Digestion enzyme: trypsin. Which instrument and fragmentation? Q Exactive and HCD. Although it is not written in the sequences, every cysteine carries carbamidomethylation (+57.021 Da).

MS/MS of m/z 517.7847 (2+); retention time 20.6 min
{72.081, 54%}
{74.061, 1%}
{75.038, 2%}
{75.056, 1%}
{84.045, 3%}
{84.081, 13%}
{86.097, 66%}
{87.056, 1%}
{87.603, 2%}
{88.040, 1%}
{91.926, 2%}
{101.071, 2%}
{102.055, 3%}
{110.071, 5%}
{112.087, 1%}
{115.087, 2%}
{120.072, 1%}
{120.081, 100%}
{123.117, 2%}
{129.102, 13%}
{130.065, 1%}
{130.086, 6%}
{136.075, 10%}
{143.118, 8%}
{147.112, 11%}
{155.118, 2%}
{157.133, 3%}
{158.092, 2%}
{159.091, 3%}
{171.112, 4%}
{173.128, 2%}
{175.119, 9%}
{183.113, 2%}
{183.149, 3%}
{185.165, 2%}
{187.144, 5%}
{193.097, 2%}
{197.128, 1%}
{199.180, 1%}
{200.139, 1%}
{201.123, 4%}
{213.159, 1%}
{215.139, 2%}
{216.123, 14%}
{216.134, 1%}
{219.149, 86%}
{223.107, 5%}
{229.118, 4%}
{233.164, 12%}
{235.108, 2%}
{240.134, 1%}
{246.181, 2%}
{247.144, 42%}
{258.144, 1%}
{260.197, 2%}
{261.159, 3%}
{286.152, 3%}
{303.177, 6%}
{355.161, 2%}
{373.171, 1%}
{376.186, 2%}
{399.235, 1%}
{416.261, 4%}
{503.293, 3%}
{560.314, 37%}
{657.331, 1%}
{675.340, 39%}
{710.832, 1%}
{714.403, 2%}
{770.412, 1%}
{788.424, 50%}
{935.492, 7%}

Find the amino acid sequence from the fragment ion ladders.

Charge 2+ and m/z 517.7847 put the neutral mass of the precursor at 1033.555 Da.

The y ladder begins at 19.018 (water plus a proton) and is read from the C-terminus:
y1 175.119: +156.101 = R
y ion 303.177: +128.058 = a gap that may be Q, or A + G (this step gives no order)
y ion 416.261: +113.084 = L/I
y ion 503.293: +87.032 = S
y ion 560.314: +57.021 = G
y ion 675.340: +115.026 = D
y ion 788.424: +113.084 = L/I
y ion 935.492: +147.068 = F
Last y -> MH+ (whole peptide): 99.07 = V

Putting the steps together: VFLDGSL<128.058>R. This is not a full sequence. I and L are not distinguished.

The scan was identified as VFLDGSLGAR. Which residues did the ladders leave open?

GA weighs 128.059, for the gap of 128.058.
Its calculated mass is 1033.556 Da, and the precursor gives 1033.555.

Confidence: confident
Peak annotations: 175.119 y1 +R, 303.177 y3 +GA, 416.261 y4 +L, 503.293 y5 +S, 560.314 y6 +G, 675.340 y7 +D, 788.424 y8 +L, 935.492 y9 +F, 247.144 b2 +VF, 158.092 y1-NH3, 286.152 y3-NH3, 399.235 y4-NH3, 657.331 y7-H2O, 770.412 y8-H2O, 219.149 a2, 143.118 int. LG-CO, 171.112 int. LG, 173.128 int. SL-CO, 183.113 int. SL-H2O, 201.123 int. SL, 229.118 int. LD, 233.164 int. FL-CO, 240.134 int. GSL-H2O, 258.144 int. GSL, 261.159 int. FL, 373.171 int. LDGS, 376.186 int. FLD, 72.081 immonium V, 86.097 immonium L/I, 88.040 immonium D, 112.087 immonium R-NH3, 120.081 immonium F